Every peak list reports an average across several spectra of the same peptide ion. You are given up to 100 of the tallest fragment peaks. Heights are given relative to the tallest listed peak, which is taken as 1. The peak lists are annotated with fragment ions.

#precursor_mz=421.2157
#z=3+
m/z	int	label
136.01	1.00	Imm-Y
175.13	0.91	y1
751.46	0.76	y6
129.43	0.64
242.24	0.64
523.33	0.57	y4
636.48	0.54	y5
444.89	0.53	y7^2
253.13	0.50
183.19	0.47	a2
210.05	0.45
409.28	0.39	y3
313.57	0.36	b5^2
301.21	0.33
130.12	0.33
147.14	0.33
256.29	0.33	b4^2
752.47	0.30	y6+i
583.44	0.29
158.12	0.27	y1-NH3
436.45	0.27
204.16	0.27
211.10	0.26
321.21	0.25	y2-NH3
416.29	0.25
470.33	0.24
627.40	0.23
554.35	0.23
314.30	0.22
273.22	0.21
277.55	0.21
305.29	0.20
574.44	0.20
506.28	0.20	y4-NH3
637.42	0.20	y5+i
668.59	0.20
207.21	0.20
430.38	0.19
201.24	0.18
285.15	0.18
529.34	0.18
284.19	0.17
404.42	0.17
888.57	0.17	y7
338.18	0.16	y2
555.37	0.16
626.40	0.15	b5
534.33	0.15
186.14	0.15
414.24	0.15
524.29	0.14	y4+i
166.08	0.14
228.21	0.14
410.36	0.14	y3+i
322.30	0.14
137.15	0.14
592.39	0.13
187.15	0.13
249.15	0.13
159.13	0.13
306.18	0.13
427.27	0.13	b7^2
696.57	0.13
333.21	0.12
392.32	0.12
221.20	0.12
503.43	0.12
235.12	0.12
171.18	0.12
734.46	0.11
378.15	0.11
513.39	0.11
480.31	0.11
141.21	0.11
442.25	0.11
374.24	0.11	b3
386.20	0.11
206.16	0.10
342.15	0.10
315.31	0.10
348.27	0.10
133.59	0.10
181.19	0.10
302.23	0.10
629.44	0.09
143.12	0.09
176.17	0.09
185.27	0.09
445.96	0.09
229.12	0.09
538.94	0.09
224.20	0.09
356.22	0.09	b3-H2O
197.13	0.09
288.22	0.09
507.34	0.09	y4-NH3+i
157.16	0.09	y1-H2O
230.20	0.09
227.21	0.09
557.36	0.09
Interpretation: PLYHDLNAYR
Reliability: 0.99
Mods: none
Elemental formula: C58H84N16O16
Calculated mass: 1260.6251 Da
Bonds covered: 7 of 9

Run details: The sample was taken from Zea mays. Fragmentation was done with HCD. Low-resolution MS/MS; allow 0.5 m/z on fragment masses.